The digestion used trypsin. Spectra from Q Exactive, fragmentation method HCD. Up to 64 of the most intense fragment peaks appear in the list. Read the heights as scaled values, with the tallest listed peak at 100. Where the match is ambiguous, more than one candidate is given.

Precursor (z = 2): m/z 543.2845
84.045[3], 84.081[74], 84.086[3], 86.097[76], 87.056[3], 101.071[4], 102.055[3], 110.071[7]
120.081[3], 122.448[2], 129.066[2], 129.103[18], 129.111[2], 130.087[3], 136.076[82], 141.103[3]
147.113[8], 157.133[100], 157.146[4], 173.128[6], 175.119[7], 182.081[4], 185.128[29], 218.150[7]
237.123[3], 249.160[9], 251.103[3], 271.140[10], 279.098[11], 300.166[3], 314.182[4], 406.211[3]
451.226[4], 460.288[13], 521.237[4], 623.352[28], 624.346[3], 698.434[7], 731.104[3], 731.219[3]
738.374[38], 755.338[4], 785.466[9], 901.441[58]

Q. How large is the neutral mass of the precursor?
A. Take the m/z, subtract 1.00728, multiply what remains by 2, and you get 1084.554 Da.

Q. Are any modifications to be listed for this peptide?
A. Yes. Reportable: a diglycine remnant of ubiquitin on K6.

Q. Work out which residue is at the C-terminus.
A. K, lysine.

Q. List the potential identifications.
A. ALYDYK(+114.04)AK (0.99)

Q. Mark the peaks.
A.
147.113	y1
218.150	y2
460.288	y3
623.352	y4
738.374	y5
901.441	y6
451.226	y6^2
185.128	b2
129.103	y1-H2O
130.087	y1-NH3
157.133	a2
251.103	internal YD-CO
279.098	internal YD
314.182	internal K(+114.04)A
406.211	internal YK(+114.04)
521.237	internal DYK(+114.04)
84.081	Imm-K-NH3
86.097	Imm-L/I
136.076	Imm-Y

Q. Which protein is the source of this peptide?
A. 1-phosphatidylinositol 4,5-bisphosphate phosphodiesterase gamma-2 (Plcg2, Q8CIH5), residues 776 to 783.

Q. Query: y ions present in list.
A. y1, y2, y3, y4, y5 and y6.

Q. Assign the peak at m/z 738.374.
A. The peak at m/z 738.374 is y5: the last 5 residues (DYKAK), charge 1+.